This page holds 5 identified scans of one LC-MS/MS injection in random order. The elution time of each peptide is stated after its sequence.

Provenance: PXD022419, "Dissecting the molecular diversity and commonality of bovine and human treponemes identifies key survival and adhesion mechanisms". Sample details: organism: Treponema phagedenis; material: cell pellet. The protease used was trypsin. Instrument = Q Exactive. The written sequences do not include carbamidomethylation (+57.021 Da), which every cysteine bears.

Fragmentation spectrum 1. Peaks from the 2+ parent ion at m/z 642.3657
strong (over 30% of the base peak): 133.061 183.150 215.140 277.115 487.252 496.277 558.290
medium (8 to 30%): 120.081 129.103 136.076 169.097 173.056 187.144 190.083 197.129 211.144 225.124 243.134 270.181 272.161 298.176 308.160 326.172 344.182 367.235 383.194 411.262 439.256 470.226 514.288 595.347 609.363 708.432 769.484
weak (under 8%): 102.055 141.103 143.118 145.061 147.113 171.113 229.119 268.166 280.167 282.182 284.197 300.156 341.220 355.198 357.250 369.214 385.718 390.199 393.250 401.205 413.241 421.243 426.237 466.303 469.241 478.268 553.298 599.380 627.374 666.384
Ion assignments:
  133.061 y1
  190.083 y2
  277.115 y3
  390.199 y4
  487.252 y5
  558.290 y6
  243.134 b2
  344.182 b3
  514.288 b5
  627.374 b6
  173.056 y2-NH3
  469.241 y5-H2O
  470.226 y5-NH3
  225.124 b2-H2O
  326.172 b3-H2O
  439.256 b4-H2O
  496.277 b5-H2O
  609.363 b6-H2O
  708.432 b7-H2O
  102.055 a1
  215.140 a2
  599.380 a6
  141.103 int. AP-CO
  143.118 int. IG-CO
  145.061 int. SG
  169.097 int. AP
  171.113 int. IG
  183.150 int. PL-CO
  211.144 int. PL
  268.166 int. VAP
  270.181 int. GIV
  272.161 int. TIG
  280.167 int. PLS-H2O
  282.182 int. APL
  284.197 int. IGI
  298.176 int. PLS
  341.220 int. GIVA
  355.198 int. PLSG
  369.214 int. APLS
Suggested sequence: EITIGIVAPLSGN
ID confidence: 98%
Could also be: n/a
RT (min): 72.3

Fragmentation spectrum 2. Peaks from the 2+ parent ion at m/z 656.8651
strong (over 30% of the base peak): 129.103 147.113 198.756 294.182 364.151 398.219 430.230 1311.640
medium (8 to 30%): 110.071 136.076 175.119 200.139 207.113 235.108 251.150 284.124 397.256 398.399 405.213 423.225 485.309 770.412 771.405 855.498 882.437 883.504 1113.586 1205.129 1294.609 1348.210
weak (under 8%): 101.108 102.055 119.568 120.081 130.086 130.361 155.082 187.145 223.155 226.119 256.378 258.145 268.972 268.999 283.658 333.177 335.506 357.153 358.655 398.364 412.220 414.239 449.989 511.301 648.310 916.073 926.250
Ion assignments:
  147.113 y1
  333.177 y3
  430.230 y4
  771.405 y7
  1113.586 y10
  200.139 b2
  770.412 b7
  883.504 b8
  129.103 y1-H2O
  130.086 y1-NH3
  258.145 y2-H2O
  412.220 y4-H2O
  882.437 y8-NH3
  101.108 a1
  284.124 int. PGE
  357.153 int. QNN
  414.239 int. ATLQ
  102.055 imm. E
Suggested sequence: KATLQNNLPGEK
ID confidence: 99%
Could also be: n/a
RT (min): 24.8

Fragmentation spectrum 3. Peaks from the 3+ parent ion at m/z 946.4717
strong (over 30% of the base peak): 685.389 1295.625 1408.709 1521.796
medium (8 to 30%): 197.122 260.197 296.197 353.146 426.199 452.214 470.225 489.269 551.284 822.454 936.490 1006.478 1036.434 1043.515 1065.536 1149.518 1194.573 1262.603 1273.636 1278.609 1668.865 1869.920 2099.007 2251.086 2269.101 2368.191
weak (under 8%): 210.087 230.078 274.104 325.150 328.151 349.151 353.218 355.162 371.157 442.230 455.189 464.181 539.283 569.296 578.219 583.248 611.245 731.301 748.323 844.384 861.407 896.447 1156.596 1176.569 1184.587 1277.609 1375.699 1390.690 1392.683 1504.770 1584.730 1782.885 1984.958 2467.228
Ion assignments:
  260.197 y2
  489.269 y4
  685.389 y6
  822.454 y7
  936.490 y8
  1065.536 y9
  1194.573 y10
  1295.625 y11
  1408.709 y12
  1521.796 y13
  1668.865 y14
  1869.920 y16
  1984.958 y17
  2099.007 y18
  2269.101 y20
  2368.191 y21
  1184.587 y21++
  2467.228 y22
  274.104 b3
  371.157 b4
  470.225 b5
  569.296 b6
  1176.569 y10-H2O
  1277.609 y11-H2O
  1278.609 y11-NH3
  1390.690 y12-H2O
  1504.770 y13-NH3
  2251.086 y20-H2O
  353.146 b4-H2O
  452.214 b5-H2O
  551.284 b6-H2O
  442.230 a5
  230.078 int. ND
  296.197 int. PVV
  349.151 int. SNF
  353.218 int. PVVG
  426.199 int. PVND
  464.181 int. DSNF
  539.283 int. PVNDL
Suggested sequence: N[+0.9840]GTPVVGLNDSNFLITEENHPVNDLK
ID confidence: 98%
Could also be: n/a
RT (min): 64.5

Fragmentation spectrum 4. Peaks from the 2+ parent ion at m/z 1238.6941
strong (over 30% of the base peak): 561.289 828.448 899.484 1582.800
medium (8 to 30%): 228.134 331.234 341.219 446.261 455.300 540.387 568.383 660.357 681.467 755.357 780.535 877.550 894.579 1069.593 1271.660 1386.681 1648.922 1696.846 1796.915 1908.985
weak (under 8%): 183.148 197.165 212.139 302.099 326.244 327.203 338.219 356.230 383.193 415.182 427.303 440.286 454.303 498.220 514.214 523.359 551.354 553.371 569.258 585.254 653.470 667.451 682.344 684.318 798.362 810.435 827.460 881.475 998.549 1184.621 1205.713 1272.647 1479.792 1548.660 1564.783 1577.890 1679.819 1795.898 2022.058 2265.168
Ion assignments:
  331.234 y3
  446.261 y4
  561.289 y5
  660.357 y6
  828.448 y8
  899.484 y9
  998.549 y10
  1069.593 y11
  1184.621 y12
  1271.660 y13
  1386.681 y14
  1582.800 y16
  1696.846 y17
  1795.898 y18
  1908.985 y19
  356.230 b3
  455.300 b4
  568.383 b5
  681.467 b6
  780.535 b7
  894.579 b8
  1577.890 b15
  1648.922 b16
  810.435 y8-H2O
  881.475 y9-H2O
  1564.783 y16-H2O
  1679.819 y17-NH3
  338.219 b3-H2O
  551.354 b5-NH3
  877.550 b8-NH3
  427.303 a4
  540.387 a5
  653.470 a6
  228.134 int. VQ
  302.099 int. N[+0.9840]DA
  326.244 int. VLI
  327.203 int. VQV
  341.219 int. QVL
  383.193 int. PAVN[+0.9840]
  415.182 int. N[+0.9840]DAI
  440.286 int. VQVL
  454.303 int. QVLI
  498.220 int. PAVN[+0.9840]D
  514.214 int. PVDSD
  569.258 int. PAVN[+0.9840]DA
  585.254 int. PVDSDA
Suggested sequence: KVQVLIVNPVDSDAVAPAVN[+0.9840]DAIK
ID confidence: 99%
Could also be: n/a
RT (min): 57.3

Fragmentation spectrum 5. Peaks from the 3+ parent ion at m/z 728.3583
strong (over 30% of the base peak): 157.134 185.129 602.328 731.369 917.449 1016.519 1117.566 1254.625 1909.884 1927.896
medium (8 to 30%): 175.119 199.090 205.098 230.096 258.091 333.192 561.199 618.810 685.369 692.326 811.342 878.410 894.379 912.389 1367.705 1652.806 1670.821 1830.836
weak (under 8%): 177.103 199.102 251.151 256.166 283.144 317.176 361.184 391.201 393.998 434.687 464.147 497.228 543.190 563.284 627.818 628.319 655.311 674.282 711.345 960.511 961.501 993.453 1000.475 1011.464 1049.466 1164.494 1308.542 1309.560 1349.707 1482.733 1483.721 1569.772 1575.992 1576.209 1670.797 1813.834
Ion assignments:
  175.119 y1
  361.184 y3
  602.328 y6
  731.369 y7
  917.449 y8
  1016.519 y9
  1117.566 y10
  1254.625 y11
  627.818 y11++
  1367.705 y12
  1482.733 y13
  1569.772 y14
  1670.821 y15
  1830.836 y16
  1927.896 y17
  185.129 b2
  256.166 b3
  618.810 y11-H2O++
  1349.707 y12-H2O
  1652.806 y15-H2O
  1813.834 y16-NH3
  1909.884 y17-H2O
  157.134 a2
  230.096 int. PC-CO
  251.151 int. IH
  258.091 int. PC
  464.147 int. CTSD
  561.199 int. PCTSD
  674.282 int. PCTSDI
Suggested sequence: ALAPCTSDIHTVWEGAIGER
ID confidence: 99%
Could also be: n/a
RT (min): 56.2